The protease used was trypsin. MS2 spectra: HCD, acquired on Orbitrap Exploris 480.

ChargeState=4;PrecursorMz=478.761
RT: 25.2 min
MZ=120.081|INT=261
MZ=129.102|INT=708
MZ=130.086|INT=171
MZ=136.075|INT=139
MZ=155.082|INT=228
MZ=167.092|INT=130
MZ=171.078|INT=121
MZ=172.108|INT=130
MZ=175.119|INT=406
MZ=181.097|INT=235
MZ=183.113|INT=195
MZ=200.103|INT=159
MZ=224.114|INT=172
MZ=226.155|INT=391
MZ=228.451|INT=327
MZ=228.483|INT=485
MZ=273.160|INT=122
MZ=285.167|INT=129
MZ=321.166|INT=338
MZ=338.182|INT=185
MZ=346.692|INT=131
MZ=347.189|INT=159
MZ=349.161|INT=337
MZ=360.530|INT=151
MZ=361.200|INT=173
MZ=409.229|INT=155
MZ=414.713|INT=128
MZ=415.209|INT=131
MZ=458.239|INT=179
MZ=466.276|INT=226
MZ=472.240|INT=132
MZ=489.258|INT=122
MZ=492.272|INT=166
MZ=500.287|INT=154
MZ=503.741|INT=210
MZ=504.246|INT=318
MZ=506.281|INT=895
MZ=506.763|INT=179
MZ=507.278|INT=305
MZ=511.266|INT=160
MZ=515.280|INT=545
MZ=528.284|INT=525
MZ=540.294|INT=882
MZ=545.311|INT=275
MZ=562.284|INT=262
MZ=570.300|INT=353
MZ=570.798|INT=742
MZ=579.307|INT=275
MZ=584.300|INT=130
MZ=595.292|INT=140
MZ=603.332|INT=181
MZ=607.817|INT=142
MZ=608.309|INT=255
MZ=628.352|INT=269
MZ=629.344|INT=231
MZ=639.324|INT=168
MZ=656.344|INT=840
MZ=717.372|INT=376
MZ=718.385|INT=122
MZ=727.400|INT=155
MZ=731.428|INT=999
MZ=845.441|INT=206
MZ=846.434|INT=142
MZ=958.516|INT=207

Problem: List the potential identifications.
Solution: QRVSGQVQALQNHYRK (99%)

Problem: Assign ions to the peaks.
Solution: y1-H2O 129.102, y1-NH3 130.086, Y immonium 136.075, b2 285.167, y6-NH3²⁺ 414.713, y3 466.276, y8-NH3²⁺ 506.763, b5-NH3 511.266, y8²⁺ 515.280, b5 528.284, y9-NH3²⁺ 570.798, y9²⁺ 579.307, y4 603.332, a6 628.352, b6-NH3 639.324, b6 656.344, y5 717.372, y6 845.441, y7 958.516

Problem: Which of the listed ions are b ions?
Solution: b2, b5 and b6.